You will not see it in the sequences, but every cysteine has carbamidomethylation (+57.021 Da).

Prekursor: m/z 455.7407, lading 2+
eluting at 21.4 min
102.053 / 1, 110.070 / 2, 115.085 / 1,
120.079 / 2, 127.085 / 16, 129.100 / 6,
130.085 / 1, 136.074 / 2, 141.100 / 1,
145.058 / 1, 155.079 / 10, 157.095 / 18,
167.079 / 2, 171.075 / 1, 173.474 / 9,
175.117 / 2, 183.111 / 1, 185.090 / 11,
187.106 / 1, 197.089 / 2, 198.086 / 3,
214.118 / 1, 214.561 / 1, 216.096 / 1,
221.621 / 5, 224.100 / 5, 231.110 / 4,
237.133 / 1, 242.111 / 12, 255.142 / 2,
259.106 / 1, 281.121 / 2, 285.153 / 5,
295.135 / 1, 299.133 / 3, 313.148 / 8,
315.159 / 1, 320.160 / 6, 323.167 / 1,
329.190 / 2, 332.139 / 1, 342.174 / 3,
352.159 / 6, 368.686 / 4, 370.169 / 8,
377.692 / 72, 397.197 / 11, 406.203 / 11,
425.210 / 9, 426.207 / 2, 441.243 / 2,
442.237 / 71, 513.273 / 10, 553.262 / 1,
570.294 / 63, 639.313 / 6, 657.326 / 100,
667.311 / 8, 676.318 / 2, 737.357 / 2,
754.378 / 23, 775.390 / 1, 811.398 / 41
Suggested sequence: VGPSGAP(ox)GPR
How sure: 90%
Alternative assignments: none in contention
Precursor mass error: +0.0 ppm
Share of listed intensity explained: 86%
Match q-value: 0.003
Residues the ladder does not order: G8-P9
Matched peaks:
ion	m/z
y1	175.12
y3	329.19
y4	442.24
y5	513.27
y6	570.29
y7	657.33
y8	754.38
y8^2	377.69
y9	811.40
y9^2	406.20
b2	157.10
y2-17	255.14
y4-17	425.21
y7-18^2	320.16
y8-17	737.36
y8-18^2	368.69
y9-18^2	397.20
b4-18	323.17
a2	129.10
int GP-28	127.09
int SG	145.06
int GP	155.08
int PS-18	167.08
int P(ox)G	171.08
int PS	185.09
int SGA-18	198.09
int SGA	216.10
int GPS-18	224.10
int GPS	242.11
int GPSG	299.13
int PSGA	313.15

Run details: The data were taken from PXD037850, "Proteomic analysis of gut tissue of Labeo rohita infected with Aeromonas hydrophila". The sample material stems from Labeo rohita. Experimental condition: material: intestine tissue; treatment: vehicle (PBS injection); time: 48 hours post infection. Enzyme used for proteolysis: trypsin. Fragmentation by HCD; spectra measured on Orbitrap Fusion.